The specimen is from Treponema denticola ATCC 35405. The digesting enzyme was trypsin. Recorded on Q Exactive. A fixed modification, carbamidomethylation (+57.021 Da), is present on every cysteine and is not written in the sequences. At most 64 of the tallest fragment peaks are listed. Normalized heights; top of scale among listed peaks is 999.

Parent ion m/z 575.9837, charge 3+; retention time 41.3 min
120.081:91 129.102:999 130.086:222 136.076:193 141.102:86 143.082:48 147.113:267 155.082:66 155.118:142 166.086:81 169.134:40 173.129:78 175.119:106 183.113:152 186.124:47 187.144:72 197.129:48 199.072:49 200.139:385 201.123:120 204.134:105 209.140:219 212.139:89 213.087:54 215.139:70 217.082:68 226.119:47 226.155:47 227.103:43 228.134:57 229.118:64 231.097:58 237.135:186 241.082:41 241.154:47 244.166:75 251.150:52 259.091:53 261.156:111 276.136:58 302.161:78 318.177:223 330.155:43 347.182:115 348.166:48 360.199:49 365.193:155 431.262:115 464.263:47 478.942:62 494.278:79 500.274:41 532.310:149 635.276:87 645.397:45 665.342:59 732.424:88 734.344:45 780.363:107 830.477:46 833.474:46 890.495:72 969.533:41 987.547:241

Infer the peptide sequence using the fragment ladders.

Precursor at m/z 575.9837 and 3+, hence neutral mass 1724.929 Da.

The y ladder begins at 19.018 (water plus a proton) and is read from the C-terminus:
y1 147.113: +128.095 = K
y2 204.134: +57.021 = G
y3 261.156: +57.022 = G
y4 318.177: +57.021 = G
y5 431.262: +113.085 = L/I
y6 532.310: +101.048 = T
y7 645.397: +113.087 = L/I
y8 732.424: +87.027 = S
y9 833.474: +101.050 = T
y10 890.495: +57.021 = G
y11 987.547: +97.052 = P
Remainder from the last y ion to MH+: 738.39 = a stretch of undetermined residues

The b series goes from the N-terminus, and its starting value is a proton (1.007):
b2 228.134: +227.127 = a gap consistent with A + R, or L/I + N, or Q + V
b3 365.193: +137.059 = H
b4 464.263: +99.070 = V

Given the precursor mass, the b ion at 464.263 and the y ion at 987.547 break bonds that are 275.13 apart: a gap consistent with F + Q, or K + M(+15.99)

Reading, N- to C-terminus: (227.127 Da)HV(275.13 Da)PGTSLTLGGGK (unresolved stretches are given as masses). I and L are not distinguished.

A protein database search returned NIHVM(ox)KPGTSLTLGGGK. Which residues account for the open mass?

NI weighs 227.127, for the gap of 227.127.
M(ox)K weighs 275.130, for the gap of 275.13.
Its calculated mass is 1724.924 Da, and the precursor gives 1724.929.

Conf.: secure, 99%
Assigned peaks:
  129.102 y1-H2O
  130.086 y1-NH3
  147.113 y1
  186.124 y2-H2O
  200.139 a2
  204.134 y2
  228.134 b2
  261.156 y3
  318.177 y4
  347.182 b3-H2O
  348.166 b3-NH3
  365.193 b3
  431.262 y5
  464.263 b4
  494.278 y11++
  500.274 y15+++
  532.310 y6
  645.397 y7
  732.424 y8
  833.474 y9
  890.495 y10
  969.533 y11-H2O
  987.547 y11